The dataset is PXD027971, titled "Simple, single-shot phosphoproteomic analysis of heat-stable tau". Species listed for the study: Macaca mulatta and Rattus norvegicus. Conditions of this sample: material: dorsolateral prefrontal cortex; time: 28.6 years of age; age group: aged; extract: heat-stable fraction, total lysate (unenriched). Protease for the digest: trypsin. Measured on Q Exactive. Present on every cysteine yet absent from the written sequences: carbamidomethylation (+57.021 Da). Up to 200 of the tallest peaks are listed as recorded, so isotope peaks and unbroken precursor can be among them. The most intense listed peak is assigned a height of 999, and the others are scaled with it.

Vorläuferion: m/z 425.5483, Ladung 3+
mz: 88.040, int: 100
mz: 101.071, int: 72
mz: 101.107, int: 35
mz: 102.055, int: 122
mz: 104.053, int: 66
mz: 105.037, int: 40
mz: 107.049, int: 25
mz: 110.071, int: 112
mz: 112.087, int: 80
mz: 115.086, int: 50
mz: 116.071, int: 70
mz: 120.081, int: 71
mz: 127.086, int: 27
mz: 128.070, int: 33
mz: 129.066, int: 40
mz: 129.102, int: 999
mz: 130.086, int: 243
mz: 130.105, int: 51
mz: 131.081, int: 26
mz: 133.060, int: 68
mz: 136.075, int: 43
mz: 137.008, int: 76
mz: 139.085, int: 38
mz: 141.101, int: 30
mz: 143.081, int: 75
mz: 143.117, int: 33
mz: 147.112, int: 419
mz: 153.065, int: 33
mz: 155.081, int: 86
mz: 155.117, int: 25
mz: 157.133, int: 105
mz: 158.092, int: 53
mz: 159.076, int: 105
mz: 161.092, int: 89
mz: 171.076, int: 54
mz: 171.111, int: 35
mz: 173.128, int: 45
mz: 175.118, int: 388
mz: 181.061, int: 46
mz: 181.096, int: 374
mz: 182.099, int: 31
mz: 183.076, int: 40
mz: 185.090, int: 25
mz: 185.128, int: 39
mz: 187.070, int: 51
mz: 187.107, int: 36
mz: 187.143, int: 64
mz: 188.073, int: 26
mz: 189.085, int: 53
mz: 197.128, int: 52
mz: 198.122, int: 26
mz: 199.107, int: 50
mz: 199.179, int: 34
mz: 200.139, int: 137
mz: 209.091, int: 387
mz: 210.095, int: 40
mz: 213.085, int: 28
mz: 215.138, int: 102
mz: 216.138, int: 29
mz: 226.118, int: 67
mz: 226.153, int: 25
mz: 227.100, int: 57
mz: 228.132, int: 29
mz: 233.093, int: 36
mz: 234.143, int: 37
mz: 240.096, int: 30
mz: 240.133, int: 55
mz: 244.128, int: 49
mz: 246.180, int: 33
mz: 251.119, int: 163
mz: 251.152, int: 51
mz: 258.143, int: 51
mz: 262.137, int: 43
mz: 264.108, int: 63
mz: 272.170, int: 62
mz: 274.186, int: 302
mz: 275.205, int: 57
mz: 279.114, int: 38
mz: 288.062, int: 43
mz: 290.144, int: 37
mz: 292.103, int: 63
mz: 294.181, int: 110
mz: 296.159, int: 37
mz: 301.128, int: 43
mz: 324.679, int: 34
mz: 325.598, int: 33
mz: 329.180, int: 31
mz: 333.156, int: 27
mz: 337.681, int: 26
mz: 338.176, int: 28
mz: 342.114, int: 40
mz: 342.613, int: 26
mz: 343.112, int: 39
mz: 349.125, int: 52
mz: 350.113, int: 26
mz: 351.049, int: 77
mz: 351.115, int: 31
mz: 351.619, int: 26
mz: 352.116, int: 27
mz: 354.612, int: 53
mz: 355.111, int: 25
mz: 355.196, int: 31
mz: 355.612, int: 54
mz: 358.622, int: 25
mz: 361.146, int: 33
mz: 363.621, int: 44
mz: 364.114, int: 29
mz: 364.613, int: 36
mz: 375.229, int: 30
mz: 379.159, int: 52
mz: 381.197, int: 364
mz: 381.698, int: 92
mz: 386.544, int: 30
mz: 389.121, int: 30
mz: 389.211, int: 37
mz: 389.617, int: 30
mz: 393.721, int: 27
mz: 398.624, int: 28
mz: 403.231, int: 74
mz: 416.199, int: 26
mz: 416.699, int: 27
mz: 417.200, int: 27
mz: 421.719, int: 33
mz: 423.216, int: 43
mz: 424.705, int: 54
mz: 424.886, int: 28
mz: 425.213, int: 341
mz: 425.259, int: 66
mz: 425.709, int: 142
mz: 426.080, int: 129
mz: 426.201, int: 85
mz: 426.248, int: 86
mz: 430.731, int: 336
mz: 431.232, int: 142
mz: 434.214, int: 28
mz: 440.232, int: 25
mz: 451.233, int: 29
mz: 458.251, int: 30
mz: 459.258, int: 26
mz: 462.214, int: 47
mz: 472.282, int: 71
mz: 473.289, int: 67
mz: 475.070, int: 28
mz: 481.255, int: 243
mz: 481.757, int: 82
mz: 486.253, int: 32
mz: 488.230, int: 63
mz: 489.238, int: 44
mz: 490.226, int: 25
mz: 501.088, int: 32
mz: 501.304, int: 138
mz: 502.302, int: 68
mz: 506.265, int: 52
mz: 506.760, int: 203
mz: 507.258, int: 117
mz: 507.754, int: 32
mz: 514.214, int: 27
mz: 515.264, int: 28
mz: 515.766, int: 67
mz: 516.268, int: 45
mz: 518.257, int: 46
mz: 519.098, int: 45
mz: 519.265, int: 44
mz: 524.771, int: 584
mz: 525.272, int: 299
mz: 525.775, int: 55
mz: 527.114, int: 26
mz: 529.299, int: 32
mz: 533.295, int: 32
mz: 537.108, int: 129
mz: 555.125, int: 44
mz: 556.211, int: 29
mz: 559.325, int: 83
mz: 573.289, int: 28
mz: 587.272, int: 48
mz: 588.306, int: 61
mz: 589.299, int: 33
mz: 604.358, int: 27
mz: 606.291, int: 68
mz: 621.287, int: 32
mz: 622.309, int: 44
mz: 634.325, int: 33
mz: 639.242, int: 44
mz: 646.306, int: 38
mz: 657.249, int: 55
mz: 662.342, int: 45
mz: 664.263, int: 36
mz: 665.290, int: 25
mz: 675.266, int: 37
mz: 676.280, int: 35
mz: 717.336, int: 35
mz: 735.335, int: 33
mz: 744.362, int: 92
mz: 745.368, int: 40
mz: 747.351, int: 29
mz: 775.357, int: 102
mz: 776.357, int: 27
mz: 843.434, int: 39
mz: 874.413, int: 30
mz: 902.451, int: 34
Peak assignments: 524.77 is y9²⁺, 175.12 is y1, 209.09 is b2-H2O, 381.20 is y6²⁺, 430.73 is y7²⁺, 274.19 is y2, 525.27 is y9²⁺ 13C, 481.26 is y8²⁺, 251.12 is y4-NH3²⁺, 431.23 is y7²⁺ 13C, 102.06 is a1, 88.04 is imm. D, 744.36 is y6-NH3, 381.70 is y6²⁺ 13C, 481.76 is y8²⁺ 13C, 112.09 is imm. R-NH3, 403.23 is y3, 515.77 is y9-H2O²⁺, 227.10 is b2, 525.78 is y9²⁺ 13C2, 158.09 is y1-NH3, 199.11 is a2, 518.26 is y4, 516.27 is y9-H2O²⁺ 13C, 745.37 is y6-NH3 13C, 210.10 is b2-H2O 13C, 843.43 is y7-NH3, 337.68 is y5²⁺
Ranked matches:
- EPSTVSRDEVR | confident
Modified residues: none; Theoretical neutral mass: 1273.6262 Da; Error: -2.5 ppm; Matched intensity: 30%; Observed mass: 1273.623 Da